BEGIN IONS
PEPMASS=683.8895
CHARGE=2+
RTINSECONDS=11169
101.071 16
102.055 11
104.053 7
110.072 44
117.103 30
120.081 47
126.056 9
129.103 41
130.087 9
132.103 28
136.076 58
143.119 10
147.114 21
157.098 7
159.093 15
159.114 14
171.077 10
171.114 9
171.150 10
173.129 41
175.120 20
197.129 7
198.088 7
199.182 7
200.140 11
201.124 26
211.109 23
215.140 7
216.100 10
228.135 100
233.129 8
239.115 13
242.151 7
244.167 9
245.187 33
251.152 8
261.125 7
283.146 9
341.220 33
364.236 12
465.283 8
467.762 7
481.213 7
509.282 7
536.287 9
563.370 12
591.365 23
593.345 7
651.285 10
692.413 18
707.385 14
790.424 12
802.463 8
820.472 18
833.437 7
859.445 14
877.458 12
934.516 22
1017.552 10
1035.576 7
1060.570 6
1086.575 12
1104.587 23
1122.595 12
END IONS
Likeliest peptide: VQLLHTQNTSLI (almost certain)
Mods: none
Monoisotopic mass: 1365.7616 Da
Error: +2.1 ppm
Matched intensity: 43%
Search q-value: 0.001
Order not fixed by the main ion series: V1-Q2, L4-H5, T9-S10
Annotation: y1+ at 132.103, y2+ at 245.187, b2+ at 228.135, b3+ at 341.220, b5+ at 591.365, b6+ at 692.413, b7+ at 820.472, b8+ at 934.516, b8++ at 467.762, b10+ at 1122.595, b2-NH3+ at 211.109, b7-H2O+ at 802.463, b9-H2O+ at 1017.552, b9-H2O++ at 509.282, b10-H2O+ at 1104.587, a2+ at 200.140, a5+ at 563.370, internal LLH at 364.236, internal LLHT at 465.283, imm Q at 101.071, imm H at 110.072

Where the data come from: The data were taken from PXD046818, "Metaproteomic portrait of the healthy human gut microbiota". Sample details: organism: human gut metagenome; material: feces; clinical group: healthy. Digested with trypsin. Spectra were recorded on orbitrap using HCD fragmentation.